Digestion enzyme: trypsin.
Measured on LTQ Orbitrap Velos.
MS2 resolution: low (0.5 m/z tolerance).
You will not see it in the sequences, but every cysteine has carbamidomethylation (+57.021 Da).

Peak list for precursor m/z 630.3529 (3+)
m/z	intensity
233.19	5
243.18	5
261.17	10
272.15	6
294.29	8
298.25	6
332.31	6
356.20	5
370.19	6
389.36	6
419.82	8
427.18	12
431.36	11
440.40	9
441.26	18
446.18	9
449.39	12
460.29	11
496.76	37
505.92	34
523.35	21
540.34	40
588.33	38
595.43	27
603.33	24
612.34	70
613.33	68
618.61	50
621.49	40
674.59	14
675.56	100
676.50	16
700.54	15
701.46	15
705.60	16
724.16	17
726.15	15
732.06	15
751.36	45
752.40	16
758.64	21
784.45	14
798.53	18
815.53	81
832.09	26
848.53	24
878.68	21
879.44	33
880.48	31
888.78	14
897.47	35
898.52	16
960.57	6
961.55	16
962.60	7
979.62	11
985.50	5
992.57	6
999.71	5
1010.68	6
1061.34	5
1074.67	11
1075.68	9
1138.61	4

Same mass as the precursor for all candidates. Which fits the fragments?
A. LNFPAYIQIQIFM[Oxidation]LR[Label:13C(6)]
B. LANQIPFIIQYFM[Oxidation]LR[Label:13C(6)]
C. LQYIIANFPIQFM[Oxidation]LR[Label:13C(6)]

B

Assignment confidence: confident, 99%
Peaks accounted for: 675.56 [y10++] | 751.36 [y5] | 540.34 [b5] | 588.33 [y4] | 496.76 [y7++] | 897.47 [b8] | 505.92 [b9++] | 879.44 [y6] | 523.35 [b5-NH3] | 798.53 [b13++] | 441.26 [y3] | 898.52 [b8 isotope] | 752.40 [y5 isotope] | 732.06 [y11++] | 784.45 [b7] | 888.78 [y14++] | 449.39 [b8++] | 427.18 [b4] | 440.40 [y6++ or b8-H2O++] | 294.29 [y2] | 1010.68 [b9] | 992.57 [y7] | 1138.61 [b10]